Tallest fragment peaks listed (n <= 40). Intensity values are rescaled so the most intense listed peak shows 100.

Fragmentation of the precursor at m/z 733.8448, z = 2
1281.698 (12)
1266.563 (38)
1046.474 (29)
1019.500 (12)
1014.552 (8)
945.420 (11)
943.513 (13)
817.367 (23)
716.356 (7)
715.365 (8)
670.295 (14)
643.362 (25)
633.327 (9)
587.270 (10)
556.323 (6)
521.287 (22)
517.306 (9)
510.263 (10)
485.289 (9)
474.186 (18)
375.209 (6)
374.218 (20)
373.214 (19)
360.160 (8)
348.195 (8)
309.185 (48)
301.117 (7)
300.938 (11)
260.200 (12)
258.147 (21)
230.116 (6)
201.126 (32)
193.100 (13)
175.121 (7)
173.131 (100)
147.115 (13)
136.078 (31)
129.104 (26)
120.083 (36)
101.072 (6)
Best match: SIGYTQFC[Carbamidomethyl]TFDK
Reliability: high, 99%
Alternatives: nothing close
Modified residues: carbamidomethylation on C8; Elemental formula: C66H95N15O21S; Theoretical neutral mass: 1465.6548 Da; Matched intensity: 55%; Cleavages seen: 8 of 11; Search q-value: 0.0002; Source protein: Histidinol-phosphatase (RAK27_11615, A0AAW9K430); Residues: 258-269; Taxon: Carnobacterium maltaromaticum; Residues the ladder does not order: S1-I2, T9-D11
Interpreted peaks:
1281.698 (12) <?>
1266.563 (38) <y10>
1046.474 (29) <y8>
1019.500 (12) <?>
1014.552 (8) <?>
945.420 (11) <y7>
943.513 (13) <?>
817.367 (23) <y6>
716.356 (7) <?>
715.365 (8) <?>
670.295 (14) <y5>
643.362 (25) <?>
633.327 (9) <?>
587.270 (10) <?>
556.323 (6) <?>
521.287 (22) <?>
517.306 (9) <?>
510.263 (10) <y4>
485.289 (9) <?>
474.186 (18) <?>
375.209 (6) <?>
374.218 (20) <?>
373.214 (19) <?>
360.160 (8) <?>
348.195 (8) <?>
309.185 (48) <?>
301.117 (7) <?>
300.938 (11) <?>
260.200 (12) <?>
258.147 (21) <b3>
230.116 (6) <int(TQ)>
201.126 (32) <b2>
193.100 (13) <?>
175.121 (7) <?>
173.131 (100) <a2>
147.115 (13) <y1>
136.078 (31) <Imm-Y>
129.104 (26) <y1-H2O>
120.083 (36) <Imm-F>
101.072 (6) <Imm-Q>

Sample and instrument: Sample conditions: material: bacterial cells; medium: meat simulation medium; time: exponential growth phase. Digestion: trypsin. MS instrument: Q Exactive HF-X | fragmentation: HCD.